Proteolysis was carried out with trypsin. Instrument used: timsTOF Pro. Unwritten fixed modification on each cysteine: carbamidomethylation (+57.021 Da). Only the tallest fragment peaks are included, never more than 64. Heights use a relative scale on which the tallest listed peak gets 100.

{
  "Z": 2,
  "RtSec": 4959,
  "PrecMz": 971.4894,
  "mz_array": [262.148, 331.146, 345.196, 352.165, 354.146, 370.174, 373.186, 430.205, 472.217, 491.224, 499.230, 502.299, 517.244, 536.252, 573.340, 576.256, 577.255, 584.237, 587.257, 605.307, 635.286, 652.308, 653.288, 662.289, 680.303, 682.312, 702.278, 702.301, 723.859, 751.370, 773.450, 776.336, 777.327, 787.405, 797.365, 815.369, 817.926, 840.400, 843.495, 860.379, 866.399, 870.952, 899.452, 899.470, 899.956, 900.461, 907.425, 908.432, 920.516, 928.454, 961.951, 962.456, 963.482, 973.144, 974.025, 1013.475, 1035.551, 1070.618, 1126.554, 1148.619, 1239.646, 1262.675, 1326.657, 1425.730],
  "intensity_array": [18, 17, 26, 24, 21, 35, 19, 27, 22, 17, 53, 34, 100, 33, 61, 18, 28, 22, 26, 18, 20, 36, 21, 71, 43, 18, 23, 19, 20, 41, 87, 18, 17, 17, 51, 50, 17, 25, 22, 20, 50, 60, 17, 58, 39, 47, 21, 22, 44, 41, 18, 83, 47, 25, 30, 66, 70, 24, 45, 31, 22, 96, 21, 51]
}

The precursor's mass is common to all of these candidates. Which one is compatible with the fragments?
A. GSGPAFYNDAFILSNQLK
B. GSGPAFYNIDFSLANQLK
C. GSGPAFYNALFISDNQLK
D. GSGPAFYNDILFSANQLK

Option B: GSGPAFYNIDFSLANQLK. How many b and y ions does each candidate match? 9 for A, 14 for B, 9 for C and 11 for D.

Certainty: 99%
Interpreted peaks:
- 502.299: y4
- 573.340: y5
- 773.450: y7
- 920.516: y8
- 1035.551: y9
- 1148.619: y10
- 1262.675: y11
- 1425.730: y12
- 870.952: y15(2+)
- 899.470: y16(2+)
- 370.174: b5
- 517.244: b6
- 680.303: b7
- 907.425: b9
- 352.165: b5-H2O
- 499.230: b6-H2O
- 662.289: b7-H2O
- 776.336: b8-H2O
- 777.327: b8-NH3
- 652.308: a7
- 373.186: int(GPAF)
- 908.432: b9 isotope